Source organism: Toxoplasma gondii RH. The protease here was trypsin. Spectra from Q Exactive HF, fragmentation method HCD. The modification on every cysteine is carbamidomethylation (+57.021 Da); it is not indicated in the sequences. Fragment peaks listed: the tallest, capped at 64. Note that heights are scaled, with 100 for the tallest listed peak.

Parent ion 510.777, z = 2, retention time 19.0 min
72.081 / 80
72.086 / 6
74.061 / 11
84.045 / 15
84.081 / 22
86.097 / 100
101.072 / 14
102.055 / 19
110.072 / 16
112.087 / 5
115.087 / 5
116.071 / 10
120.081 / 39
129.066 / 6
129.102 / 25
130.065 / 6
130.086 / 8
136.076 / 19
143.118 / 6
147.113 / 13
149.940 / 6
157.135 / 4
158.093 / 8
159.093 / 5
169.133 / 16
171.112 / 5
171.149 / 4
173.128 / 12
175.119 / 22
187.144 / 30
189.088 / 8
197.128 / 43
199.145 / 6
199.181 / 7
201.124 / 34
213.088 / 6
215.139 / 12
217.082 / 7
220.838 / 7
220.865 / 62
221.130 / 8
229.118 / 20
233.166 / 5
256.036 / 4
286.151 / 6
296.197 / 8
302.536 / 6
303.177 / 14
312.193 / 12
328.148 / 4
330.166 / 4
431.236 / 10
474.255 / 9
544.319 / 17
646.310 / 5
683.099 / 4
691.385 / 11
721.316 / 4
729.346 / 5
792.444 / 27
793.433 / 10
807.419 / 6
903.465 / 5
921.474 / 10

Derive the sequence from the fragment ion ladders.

The precursor's neutral mass is 1019.539 Da, given m/z 510.777 and charge 2+.

y series, read from the C-terminus, beginning at water plus a proton (19.018):
y1 175.119: +156.101 = R
y2 303.177: +128.058 = Q
y3 431.236: +128.059 = Q
y4 544.319: +113.083 = L/I
y5 691.385: +147.066 = F
y6 792.444: +101.059 = T
y7 921.474: +129.030 = E
Remaining mass between the last y ion and MH+: 99.07 = V

b series, N-terminal end first, starting from the mass of a proton (1.007):
b2 229.118: +228.111 = possibly D + L/I, or E + V, or M + P
b3 330.166: +101.048 = T

The peptide VETFLQQR is the match, with a theoretical mass of 1019.540 Da. The ladders do not distinguish L from I.

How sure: 99%
Annotation:
m/z 72.081: imm(V)
m/z 74.061: imm(T)
m/z 84.045: imm(E-18)
m/z 86.097: imm(L/I)
m/z 101.072: imm(Q)
m/z 102.055: imm(E)
m/z 112.087: imm(R-17)
m/z 120.081: imm(F)
m/z 158.093: y1-17
m/z 175.119: y1
m/z 201.124: a2
m/z 229.118: b2
m/z 286.151: y2-17
m/z 303.177: y2
m/z 330.166: b3
m/z 431.236: y3
m/z 544.319: y4
m/z 691.385: y5
m/z 792.444: y6
m/z 903.465: y7-18
m/z 921.474: y7